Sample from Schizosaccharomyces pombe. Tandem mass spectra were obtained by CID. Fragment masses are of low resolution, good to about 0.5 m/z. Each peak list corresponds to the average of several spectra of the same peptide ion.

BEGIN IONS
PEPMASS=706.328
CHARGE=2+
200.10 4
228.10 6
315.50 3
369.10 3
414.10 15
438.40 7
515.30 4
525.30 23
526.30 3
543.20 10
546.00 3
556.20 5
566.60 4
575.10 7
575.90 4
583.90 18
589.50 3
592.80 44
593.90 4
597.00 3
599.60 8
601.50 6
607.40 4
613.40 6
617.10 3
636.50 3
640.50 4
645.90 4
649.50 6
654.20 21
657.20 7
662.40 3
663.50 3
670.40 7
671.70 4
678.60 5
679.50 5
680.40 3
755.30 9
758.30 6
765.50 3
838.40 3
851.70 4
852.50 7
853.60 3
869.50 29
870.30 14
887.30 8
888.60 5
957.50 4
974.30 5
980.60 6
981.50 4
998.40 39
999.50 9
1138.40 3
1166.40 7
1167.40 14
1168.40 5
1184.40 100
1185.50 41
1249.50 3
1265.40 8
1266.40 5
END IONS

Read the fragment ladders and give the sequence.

From precursor m/z 706.328 and charge 2+, the neutral mass comes to 1410.641 Da.

y-ion series, C-terminus onward, starting at 19.018 (water plus a proton):
y 525.30: +506.28 = a stretch of undetermined residues
y 654.20: +128.90 = E
y 755.30: +101.10 = T
y 869.50: +114.20 = N
y 998.40: +128.90 = E
y 1184.40: +186.00 = W
MH+ - last y ion: 227.25 = a gap that could be A + R, or K/Q + V, or L/I + N

Beginning at a proton (1.007), read the b ions from the N-terminus:
b2 228.10: +227.09 = a gap that could be A + R, or K/Q + V, or L/I + N
b3 414.10: +186.00 = W
b4 543.20: +129.10 = E
b5 657.20: +114.00 = N
b6 758.30: +101.10 = T
b7 887.30: +129.00 = E
b8 974.30: +87.00 = S
b10 1265.40: +291.10 = a gap that could be K/Q + Y
Last b ion to MH+ minus water: 128.24 = K/Q

Combined: [gap 227.09]WENTES[gap 291.10](K/Q). These steps give only the mass of each gap.

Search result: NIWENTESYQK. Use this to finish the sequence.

227.09 Da is NI, whose residues add up to 227.127.
291.10 Da is YQ, whose residues add up to 291.122.
The whole peptide comes to 1410.642 Da, against 1410.641 measured.

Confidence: 99%
Fragment annotation:
200.10: a2
228.10: b2
414.10: b3
515.30: a4
525.30: y4
543.20: b4
583.90: y9-18^2
592.80: y9^2
654.20: y5
657.20: b5
755.30: y6
758.30: b6
869.50: y7
887.30: b7
974.30: b8
998.40: y8
999.50: y8 13C
1166.40: y9-18
1167.40: y9-17
1168.40: y9-17 13C
1184.40: y9
1185.50: y9 13C
1265.40: b10
1266.40: b10 13C